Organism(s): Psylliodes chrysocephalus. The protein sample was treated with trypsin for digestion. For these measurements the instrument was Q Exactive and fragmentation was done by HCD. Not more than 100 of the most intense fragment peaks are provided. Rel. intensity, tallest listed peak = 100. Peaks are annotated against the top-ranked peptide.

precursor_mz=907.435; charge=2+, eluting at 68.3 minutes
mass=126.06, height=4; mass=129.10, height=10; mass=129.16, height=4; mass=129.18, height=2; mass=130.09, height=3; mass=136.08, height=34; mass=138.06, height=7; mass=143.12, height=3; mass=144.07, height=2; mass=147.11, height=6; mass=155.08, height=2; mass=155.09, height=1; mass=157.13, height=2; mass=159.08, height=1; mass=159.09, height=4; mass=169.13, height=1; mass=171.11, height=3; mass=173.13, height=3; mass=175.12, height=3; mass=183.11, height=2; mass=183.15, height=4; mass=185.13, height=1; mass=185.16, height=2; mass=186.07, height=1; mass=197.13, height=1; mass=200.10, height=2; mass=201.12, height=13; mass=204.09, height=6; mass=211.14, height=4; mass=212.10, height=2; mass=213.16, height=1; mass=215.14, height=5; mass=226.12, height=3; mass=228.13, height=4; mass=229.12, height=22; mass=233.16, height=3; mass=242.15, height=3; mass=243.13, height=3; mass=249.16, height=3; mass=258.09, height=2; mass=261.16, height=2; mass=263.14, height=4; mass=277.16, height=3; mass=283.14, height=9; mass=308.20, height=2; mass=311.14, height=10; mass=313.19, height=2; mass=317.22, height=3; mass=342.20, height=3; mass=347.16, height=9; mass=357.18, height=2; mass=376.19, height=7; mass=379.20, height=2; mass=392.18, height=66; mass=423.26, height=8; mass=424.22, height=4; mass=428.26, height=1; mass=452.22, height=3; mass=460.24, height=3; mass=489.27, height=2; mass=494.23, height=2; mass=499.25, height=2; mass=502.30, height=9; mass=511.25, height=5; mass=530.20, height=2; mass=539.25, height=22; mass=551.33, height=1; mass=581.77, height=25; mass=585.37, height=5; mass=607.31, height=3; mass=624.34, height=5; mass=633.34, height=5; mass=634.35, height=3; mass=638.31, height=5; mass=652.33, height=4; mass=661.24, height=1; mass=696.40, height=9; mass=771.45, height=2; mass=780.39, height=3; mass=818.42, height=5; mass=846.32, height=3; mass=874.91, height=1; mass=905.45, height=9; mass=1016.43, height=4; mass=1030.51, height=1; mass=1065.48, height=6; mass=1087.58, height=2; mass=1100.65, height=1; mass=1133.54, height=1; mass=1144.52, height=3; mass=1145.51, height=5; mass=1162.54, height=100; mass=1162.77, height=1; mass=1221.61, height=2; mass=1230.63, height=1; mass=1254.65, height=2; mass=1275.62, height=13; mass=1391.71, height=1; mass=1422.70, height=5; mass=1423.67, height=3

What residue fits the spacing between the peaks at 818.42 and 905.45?
A gap of 87.03 fits serine (S), residue mass 87.03.

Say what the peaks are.
147.11 is y(1) +K, 317.22 is y(3) +GL, 502.30 is y(5) +GQ, 633.34 is y(6) +M, 818.42 is y(8) +GQ, 905.45 is y(9) +S, 1065.48 is y(10) +C[+57.0215], 1162.54 is y(11) +P, 581.77 is y(11)²⁺, 1275.62 is y(12) +L, 638.31 is y(12)²⁺, 1422.70 is y(13) +F, 229.12 is b(2) +DL, 392.18 is b(3) +Y, 539.25 is b(4) +F, 652.33 is b(5) +L, 129.10 is y(1)-H2O, 130.09 is y(1)-NH3, 1144.52 is y(11)-H2O, 1145.51 is y(11)-NH3, 201.12 is a(2), 624.34 is a(5), 143.12 is internal GL-CO, 171.11 is internal GL, 183.15 is internal LP-CO, 211.14 is internal LP, 233.16 is internal FL-CO, 249.16 is internal LY-CO, 258.09 is internal PC[+57.0215], 261.16 is internal FL, 277.16 is internal LY, 283.14 is internal YF-CO, 311.14 is internal YF, 424.22 is internal LYF, 530.20 is internal PC[+57.0215]SGQ, 661.24 is internal PC[+57.0215]SGQM, 136.08 is imm(Y)

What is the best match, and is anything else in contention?
DLYFLPC[+57.0215]SGQMGQGLK
Probability correct: 0.99

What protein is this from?
Tr-type G domain-containing protein (PSYICH_LOCUS9726, A0A9P0D2Z0), residues 349 to 364.

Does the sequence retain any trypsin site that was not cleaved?
No missed cleavages.

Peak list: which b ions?
b2, b3, b4 and b5.